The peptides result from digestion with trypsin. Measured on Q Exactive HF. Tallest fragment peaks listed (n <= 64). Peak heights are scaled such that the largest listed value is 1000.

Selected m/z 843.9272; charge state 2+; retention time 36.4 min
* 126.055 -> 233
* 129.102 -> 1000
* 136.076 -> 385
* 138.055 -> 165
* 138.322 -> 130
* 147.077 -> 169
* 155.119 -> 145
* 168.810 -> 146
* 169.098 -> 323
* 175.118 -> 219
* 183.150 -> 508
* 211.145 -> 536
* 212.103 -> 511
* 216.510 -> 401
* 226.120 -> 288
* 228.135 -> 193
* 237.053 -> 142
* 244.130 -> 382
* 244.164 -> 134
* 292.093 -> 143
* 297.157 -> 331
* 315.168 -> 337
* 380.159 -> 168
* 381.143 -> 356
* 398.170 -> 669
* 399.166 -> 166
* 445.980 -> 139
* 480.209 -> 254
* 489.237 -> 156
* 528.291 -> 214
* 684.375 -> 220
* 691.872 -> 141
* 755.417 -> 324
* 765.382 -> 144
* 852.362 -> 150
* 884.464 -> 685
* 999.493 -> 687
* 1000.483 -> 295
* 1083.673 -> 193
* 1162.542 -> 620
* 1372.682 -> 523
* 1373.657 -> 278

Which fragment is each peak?
175.118 is y1, 528.291 is y5, 684.375 is y7, 755.417 is y8, 884.464 is y9, 999.493 is y10, 1162.542 is y11, 1372.682 is y13, 244.130 is b2, 315.168 is b3, 226.120 is b2-H2O, 297.157 is b3-H2O, 228.135 is int AGV, 489.237 is int PLYN[Deamidated], 136.076 is immonium Y

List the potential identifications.
DKAPLYN[Deamidated]EAGVGPQAR
Confidence: 99%

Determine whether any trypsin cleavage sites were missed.
The chain stayed uncut after K2, which makes 1.

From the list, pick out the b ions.
b2 and b3.

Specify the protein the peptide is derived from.
Uncharacterized protein (ALT_2405, A0AAN4PE96, Aspergillus lentulus), residues 109 to 124 (shared; other genes: 1).

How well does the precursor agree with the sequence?
Expected m/z 843.9259; deviation +1.5 ppm.